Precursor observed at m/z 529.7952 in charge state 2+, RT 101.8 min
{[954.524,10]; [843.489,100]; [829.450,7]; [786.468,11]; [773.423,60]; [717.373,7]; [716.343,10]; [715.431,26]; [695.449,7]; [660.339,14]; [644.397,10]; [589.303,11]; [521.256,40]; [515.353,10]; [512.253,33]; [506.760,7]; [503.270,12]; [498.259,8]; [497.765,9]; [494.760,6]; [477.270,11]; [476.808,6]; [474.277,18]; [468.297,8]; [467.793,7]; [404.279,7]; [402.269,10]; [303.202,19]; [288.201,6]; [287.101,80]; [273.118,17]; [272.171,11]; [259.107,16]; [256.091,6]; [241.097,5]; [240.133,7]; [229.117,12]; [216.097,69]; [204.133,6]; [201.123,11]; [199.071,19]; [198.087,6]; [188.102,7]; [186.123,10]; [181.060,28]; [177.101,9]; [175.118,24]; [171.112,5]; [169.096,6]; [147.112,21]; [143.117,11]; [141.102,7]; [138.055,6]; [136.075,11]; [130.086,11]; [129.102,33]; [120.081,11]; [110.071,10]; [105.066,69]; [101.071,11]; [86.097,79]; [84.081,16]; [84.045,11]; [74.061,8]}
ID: SQGAAELVGVK [0.98]
Mods: none | Chemical formula: C45H79N13O16 | Calculated mass: 1057.5768 Da | Precursor error: -0.9 ppm | Intensity explained: 44% | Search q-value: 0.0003 | Order not shown by the fragments: S1-Q2, G9-V10
Peak assignments: 843.489 = y9; 86.097 = imm L/I; 216.097 = b2; 129.102 = y1-H2O; 715.431 = y7; 147.112 = y1; 303.202 = y3; 199.071 = b2-NH3; 273.118 = b3; 84.081 = imm K-NH3; 84.045 = imm E-H2O; 101.071 = imm Q; 786.468 = y8; 477.270 = y10-H2O^2; 130.086 = y1-NH3; 954.524 = y10-NH3; 644.397 = y6; 402.269 = y4; 515.353 = y5; 188.102 = a2; 198.087 = b2-H2O; 256.091 = b3-NH3

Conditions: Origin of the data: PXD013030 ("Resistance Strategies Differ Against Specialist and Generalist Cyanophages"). Sample details: organism: Synechococcus; treatment: cyanophage infection. The enzyme used for digestion was trypsin. Instrument = Q Exactive; fragmentation = HCD.